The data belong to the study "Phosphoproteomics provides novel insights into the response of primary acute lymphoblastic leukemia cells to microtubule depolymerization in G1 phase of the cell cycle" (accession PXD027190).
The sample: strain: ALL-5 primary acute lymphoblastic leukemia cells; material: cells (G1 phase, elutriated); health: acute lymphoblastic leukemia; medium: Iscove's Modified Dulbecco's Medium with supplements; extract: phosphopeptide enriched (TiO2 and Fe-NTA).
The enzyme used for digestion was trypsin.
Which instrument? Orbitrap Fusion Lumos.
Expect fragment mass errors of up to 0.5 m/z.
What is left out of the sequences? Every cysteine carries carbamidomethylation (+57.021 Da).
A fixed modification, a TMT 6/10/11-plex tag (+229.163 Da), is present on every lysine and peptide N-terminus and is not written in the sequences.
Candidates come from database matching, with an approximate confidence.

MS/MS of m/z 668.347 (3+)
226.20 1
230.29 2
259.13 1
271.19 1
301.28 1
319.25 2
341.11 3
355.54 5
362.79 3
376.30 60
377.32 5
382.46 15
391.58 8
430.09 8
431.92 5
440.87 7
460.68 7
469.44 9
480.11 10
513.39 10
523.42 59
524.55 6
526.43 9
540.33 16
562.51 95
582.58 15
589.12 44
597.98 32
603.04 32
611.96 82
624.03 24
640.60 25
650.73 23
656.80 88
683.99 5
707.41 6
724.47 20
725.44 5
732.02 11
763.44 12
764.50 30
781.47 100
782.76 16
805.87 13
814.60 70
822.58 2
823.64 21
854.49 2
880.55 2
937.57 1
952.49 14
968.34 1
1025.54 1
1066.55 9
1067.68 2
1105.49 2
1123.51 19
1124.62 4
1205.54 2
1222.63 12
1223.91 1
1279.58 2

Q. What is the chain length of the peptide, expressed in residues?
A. 14 residues long.

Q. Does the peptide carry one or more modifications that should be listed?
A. Yes, the peptide has phosphorylation on S3.

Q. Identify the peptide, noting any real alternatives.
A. ALS[+79.9663]LEENGVGSNFK (0.99)

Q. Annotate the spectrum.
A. y1 +K (376.30), y2 +F (523.42), y4 +SN (724.47), y4^2+ (362.79), y5 +G (781.47), y6 +V (880.55), y6^2+ (440.87), y7 +G (937.57), y7^2+ (469.44), y8^2+ +N (526.43), b1 +A (301.28), b6 (952.49), b7 +N (1066.55), b8 +G (1123.51), b8^2+ (562.51), b9 +V (1222.63), b9^2+ (611.96), b10 +G (1279.58), b10^2+ (640.60), b11^2+ +S (683.99), b13^2+ +NF (814.60), y4-NH3 (707.41), y5-H2O (763.44), b6-H3PO4 (854.49), b8-H3PO4 (1025.54), b8-H2O (1105.49), b8-H3PO4^2+ (513.39), b9-H2O^2+ (603.04), b12-H2O^2+ (732.02), b13-H2O^2+ or b13-NH3^2+ (805.87), y1 iso1 (377.32), y2 iso1 (524.55), b7 iso1 (1067.68)

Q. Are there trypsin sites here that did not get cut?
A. No.

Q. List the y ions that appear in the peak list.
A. y1, y2, y4, y5, y6, y7 and y8.